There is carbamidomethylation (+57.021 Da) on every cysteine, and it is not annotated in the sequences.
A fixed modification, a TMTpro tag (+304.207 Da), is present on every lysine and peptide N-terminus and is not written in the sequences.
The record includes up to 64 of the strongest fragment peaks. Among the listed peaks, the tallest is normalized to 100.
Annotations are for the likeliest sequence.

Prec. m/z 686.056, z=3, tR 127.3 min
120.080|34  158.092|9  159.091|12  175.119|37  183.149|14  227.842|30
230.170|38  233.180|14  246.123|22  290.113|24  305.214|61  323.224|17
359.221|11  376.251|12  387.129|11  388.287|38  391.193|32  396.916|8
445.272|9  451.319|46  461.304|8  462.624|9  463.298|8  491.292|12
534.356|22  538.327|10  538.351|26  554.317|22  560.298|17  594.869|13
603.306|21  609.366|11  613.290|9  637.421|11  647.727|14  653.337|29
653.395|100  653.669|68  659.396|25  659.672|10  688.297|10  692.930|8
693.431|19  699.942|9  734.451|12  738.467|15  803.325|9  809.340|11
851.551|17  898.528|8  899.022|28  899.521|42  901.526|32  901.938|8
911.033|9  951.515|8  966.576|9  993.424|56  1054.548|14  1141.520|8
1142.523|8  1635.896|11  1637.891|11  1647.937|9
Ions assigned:
| m/z | ion |
|---|---|
| 451.319 | y1 +K |
| 538.351 | y2 +S |
| 637.421 | y3 +V |
| 738.467 | y4 +T |
| 851.551 | y5 +I |
| 966.576 | y6 +D |
| 699.942 | y7++ +K |
| 376.251 | b1 +A |
| 603.306 | b5++ |
| 445.272 | b2-H3PO4 |
| 560.298 | b3-H3PO4 |
| 554.317 | b5-H3PO4++ |
| 653.395 | prec-H3PO4+++ |
| 305.214 | whole tag |
Top hit: AS(ph)DKDITVSK [99%]
PTMs: phosphorylation on S2; Chemical formula: C68[13C]21H154N15[15N]6O30P; Intensity explained: 29%; Bonds covered: 8 of 9; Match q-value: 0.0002; Measured neutral mass: 2055.146 Da; Residues the ladder does not order: S2-D3

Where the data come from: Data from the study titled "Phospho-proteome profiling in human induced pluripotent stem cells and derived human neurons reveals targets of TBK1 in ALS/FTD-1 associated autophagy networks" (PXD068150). The sample was prepared from Homo sapiens. Conditions of this sample: method: TMTpro 18-plex, Orbitrap HCD MS2. Digestion enzyme: trypsin. Fragment ions were generated by HCD.